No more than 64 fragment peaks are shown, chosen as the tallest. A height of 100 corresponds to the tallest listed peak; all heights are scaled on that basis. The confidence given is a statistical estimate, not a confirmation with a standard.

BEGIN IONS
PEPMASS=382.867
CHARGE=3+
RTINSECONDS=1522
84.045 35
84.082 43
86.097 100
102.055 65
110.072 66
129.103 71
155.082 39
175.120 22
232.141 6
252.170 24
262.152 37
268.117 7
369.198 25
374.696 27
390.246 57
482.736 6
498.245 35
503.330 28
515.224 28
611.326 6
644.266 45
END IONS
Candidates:
- RDNEELKSR 0.99
Modified residues: none | Theoretical neutral mass: 1145.5789 Da | Bonds covered: 5 of 8 | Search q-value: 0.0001 | Protein: Motility protein fimV (fimV, Q88LE1) | Measured neutral mass: 1145.579 Da | Stretches of unproven order: R1-E4
Fragment matches: 86.10 [imm L/I]; 102.06 [imm E]; 390.25 [y3]; 644.27 [b5]; 84.08 [imm K-NH3]; 262.15 [y2]; 84.05 [imm E-H2O]; 515.22 [b4]; 503.33 [y4]; 252.17 [y4++]; 175.12 [y1]

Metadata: Organism of origin: Pseudomonas putida KT2440. Recorded for this sample: strain: PaW85 (KT2440 isogenic); material: whole cells; genotype: wild type; medium: M9 glucose + casamino acids; time: mid-log phase. Proteins were digested with trypsin. Spectra were acquired on LTQ Orbitrap XL.